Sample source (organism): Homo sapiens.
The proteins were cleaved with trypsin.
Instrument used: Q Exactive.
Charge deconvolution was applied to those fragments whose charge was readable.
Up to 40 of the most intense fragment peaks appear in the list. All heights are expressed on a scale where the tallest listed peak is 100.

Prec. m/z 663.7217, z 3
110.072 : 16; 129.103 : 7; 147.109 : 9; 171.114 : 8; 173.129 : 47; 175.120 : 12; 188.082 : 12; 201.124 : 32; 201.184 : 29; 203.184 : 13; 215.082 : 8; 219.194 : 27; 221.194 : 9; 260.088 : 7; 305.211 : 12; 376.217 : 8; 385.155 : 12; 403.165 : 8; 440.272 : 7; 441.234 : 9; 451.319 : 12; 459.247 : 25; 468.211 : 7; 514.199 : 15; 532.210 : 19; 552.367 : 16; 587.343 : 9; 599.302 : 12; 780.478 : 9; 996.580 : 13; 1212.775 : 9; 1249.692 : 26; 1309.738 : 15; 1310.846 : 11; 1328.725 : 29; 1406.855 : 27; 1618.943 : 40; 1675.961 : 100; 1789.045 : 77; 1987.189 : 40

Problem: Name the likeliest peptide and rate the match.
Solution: TVIGPDGHK[iTRAQ8plex]EVTK[iTRAQ8plex] - 0.99

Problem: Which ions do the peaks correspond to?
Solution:
110.072 → imm. H
171.114 → internal IG
173.129 → a2
201.124 → b2
305.211 → cleaved tag
451.319 → y1
552.367 → y2
780.478 → y4
1212.775 → y5
1406.855 → y7
1618.943 → y9
1675.961 → y10
1789.045 → y11

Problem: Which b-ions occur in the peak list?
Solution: b2.

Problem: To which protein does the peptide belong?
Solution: Fibrinogen alpha chain (FGA, P02671), residues 468 to 480.